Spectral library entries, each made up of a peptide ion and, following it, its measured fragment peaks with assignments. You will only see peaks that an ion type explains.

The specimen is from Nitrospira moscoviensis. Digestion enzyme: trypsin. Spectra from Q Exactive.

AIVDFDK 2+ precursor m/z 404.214
86.097,100 (immonium L/I)
157.133,61 (a2)
120.080,21 (immonium F)
72.081,21 (immonium V)
84.081,20 (immonium K-NH3)
147.112,19 (y1)
129.102,18 (y1-H2O)
262.139,15 (y2)
130.086,11 (y1-NH3)
185.127,11 (b2)
409.205,9 (y3)
524.229,8 (y4)
623.295,7 (y5)
88.039,4 (immonium D)
Probability: 0.98

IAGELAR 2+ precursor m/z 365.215
86.097,100 (immonium L/I)
246.155,47 (y2)
488.280,32 (y4)
175.118,21 (y1)
356.209,21 (parent-H2O(2+))
224.138,14 (b3-H2O)
84.045,10 (immonium E-H2O)
214.154,10 (a3)
229.129,7 (y2-NH3)
158.091,7 (y1-NH3)
101.071,6 (int(AG-CO))
129.065,6 (int(AG))
244.643,4 (y4(2+))
157.132,4 (a2)
112.087,4 (immonium R-NH3)
545.301,3 (y5)
243.132,3 (int(EL))
359.238,3 (y3)
466.265,3 (b5-H2O)
215.138,2 (int(EL-CO))
225.122,2 (int(EL-H2O))
616.337,2 (y6)
185.128,2 (b2)
102.055,2 (immonium E)
242.148,1 (b3)
471.255,1 (y4-NH3)
470.268,1 (y4-H2O)
Probability: 0.99

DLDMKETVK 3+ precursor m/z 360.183
86.096,100 (immonium L/I)
201.122,63 (a2)
129.102,46 (y1-H2O)
84.081,41 (immonium K-NH3)
147.112,29 (y1)
88.039,27 (a1)
130.086,20 (y1-NH3)
84.045,13 (immonium E-H2O)
104.053,13 (immonium M)
102.055,11 (immonium E)
476.265,10 (y4)
604.363,8 (y5)
246.179,8 (y2)
368.203,8 (y6(2+))
425.715,7 (y7(2+))
347.227,6 (y3)
294.173,4 (y5-NH3(2+))
229.117,4 (b2)
Probability: 0.99

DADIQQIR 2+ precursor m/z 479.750
86.096,100 (immonium L/I)
159.076,80 (a2)
187.070,47 (b2)
544.319,44 (y4)
175.118,39 (y1)
772.420,26 (y6)
302.095,26 (b3)
657.397,23 (y5)
88.039,18 (a1)
84.045,15 (immonium Q-NH3)
416.258,15 (y3)
112.087,14 (immonium R-NH3)
288.200,10 (y2)
527.293,8 (y4-NH3)
101.071,7 (immonium Q)
Probability: 0.99

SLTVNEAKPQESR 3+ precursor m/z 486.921
173.128,100 (a2)
616.301,43 (y5)
201.122,22 (b2)
529.761,13 (y9(2+))
262.149,11 (y2)
815.434,10 (y7)
744.392,9 (y6)
175.118,9 (y1)
315.126,7 (int(NEA))
629.813,5 (y11(2+))
284.159,4 (b3-H2O)
372.701,4 (y6(2+))
315.166,4 (int(TVN))
308.655,4 (y5(2+))
579.294,3 (y10(2+))
101.071,3 (immonium Q)
343.159,3 (int(VNE))
102.055,3 (immonium E)
Probability: 0.99